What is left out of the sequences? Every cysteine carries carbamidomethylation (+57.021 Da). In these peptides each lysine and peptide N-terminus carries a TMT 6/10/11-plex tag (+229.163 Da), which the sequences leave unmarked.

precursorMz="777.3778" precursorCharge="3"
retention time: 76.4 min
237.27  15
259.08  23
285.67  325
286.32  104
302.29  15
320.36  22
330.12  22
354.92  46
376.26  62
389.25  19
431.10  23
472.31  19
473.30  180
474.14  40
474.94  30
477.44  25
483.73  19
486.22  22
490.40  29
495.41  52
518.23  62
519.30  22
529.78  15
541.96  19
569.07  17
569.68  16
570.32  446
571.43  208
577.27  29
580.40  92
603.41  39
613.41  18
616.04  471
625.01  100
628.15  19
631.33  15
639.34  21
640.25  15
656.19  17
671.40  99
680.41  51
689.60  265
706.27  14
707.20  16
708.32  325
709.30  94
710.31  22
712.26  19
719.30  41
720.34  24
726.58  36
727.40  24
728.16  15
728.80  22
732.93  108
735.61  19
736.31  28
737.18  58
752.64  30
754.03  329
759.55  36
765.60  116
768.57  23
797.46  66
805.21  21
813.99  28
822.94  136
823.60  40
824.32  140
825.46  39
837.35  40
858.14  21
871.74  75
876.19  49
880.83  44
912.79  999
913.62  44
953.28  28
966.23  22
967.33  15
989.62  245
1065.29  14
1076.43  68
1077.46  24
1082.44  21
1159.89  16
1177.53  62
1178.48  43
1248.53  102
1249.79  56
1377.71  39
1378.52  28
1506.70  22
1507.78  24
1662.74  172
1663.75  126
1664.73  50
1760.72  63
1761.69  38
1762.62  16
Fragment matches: 285.67 y3²⁺ | 320.36 y4-H3PO4²⁺ | 376.26 y1 | 473.30 y2 | 474.14 y2 13C | 570.32 y3 | 571.43 y3 13C | 577.27 y8²⁺ | 580.40 b9-H2O²⁺ | 603.41 b3 | 616.04 b10-H2O²⁺ | 625.01 b10²⁺ | 639.34 y4-H3PO4 | 671.40 y10²⁺ | 680.41 b11-H2O²⁺ | 689.60 b11²⁺ | 737.18 y4 | 754.03 b12²⁺ | 797.46 b13²⁺ | 824.32 y5 | 825.46 y5 13C | 953.28 y6 | 989.62 b7 | 1076.43 b8 | 1077.46 b8 13C | 1082.44 y7 | 1177.53 b9 | 1178.48 b9 13C | 1248.53 b10 | 1377.71 b11 | 1378.52 b11 13C | 1506.70 b12 | 1507.78 b12 13C | 1662.74 b14-H3PO4 | 1663.75 b14-H3PO4 13C | 1760.72 b14 | 1761.69 b14 13C
What it could be:
#1 MEIGDTLSTAEESS(+79.97)PPK | 0.98
Modifications: phosphorylation on S14
Chemical formula: C90[13C]8H163N20[15N]2O38PS
Monoisotopic mass: 2329.1166 Da
Share of listed intensity explained: 55%
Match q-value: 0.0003
Source protein: Histone-lysine N-methyltransferase SETD2 (SETD2, Q9BYW2)
Protein positions: 118-134
Taxon: Homo sapiens
Precursor neutral mass: 2329.112 Da

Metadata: The origin of the sample is Homo sapiens. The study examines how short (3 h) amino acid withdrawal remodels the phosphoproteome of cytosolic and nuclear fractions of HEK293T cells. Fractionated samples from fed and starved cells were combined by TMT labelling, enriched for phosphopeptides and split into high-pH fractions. Recorded for this sample: strain: HEK293T; material: cells; extract: phosphopeptide enrichment (Fe-NTA); fraction: 4. Peptides were produced with trypsin as the protease. Measured on Orbitrap Fusion Lumos (CID). The fragment scans are low resolution (about ±0.5 m/z).